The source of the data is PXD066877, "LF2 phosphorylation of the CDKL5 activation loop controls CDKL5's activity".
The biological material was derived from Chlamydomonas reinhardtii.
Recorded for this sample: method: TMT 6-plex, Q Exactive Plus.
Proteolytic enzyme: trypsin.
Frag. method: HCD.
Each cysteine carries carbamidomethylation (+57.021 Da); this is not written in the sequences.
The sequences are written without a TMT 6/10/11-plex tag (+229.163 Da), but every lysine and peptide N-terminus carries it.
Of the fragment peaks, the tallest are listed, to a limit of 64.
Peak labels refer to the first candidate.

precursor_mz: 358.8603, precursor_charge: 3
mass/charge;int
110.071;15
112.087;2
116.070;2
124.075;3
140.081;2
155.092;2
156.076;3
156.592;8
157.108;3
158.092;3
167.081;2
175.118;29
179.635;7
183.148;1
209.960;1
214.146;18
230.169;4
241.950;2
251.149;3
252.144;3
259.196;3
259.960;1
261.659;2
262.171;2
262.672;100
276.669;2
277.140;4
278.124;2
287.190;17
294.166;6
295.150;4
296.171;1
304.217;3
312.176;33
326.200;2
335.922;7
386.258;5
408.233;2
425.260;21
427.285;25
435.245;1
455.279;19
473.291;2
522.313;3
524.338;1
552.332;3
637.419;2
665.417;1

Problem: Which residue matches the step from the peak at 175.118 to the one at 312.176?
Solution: The step is 137.058; histidine (H) has residue mass 137.059 and matches it.

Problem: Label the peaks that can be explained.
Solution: y1 175.118; y2 312.176; y2^2 156.592; y3 425.260; y4 522.313; y4^2 261.659; b1 287.190; b2 386.258; y1-18 157.108; y1-17 158.092; y2-18 294.166; y2-17 295.150; y3-17 408.233; y5-98^2 296.171; b3-98 455.279; b4-98 552.332; b5-98 665.417; a1 259.196; precursor-98^3 326.200; int LH 251.149; imm. H 110.071; imm. R-17 112.087; tag ion 230.169

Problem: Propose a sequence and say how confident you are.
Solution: GVS(ph)PLHR
Match confidence: very high, 99%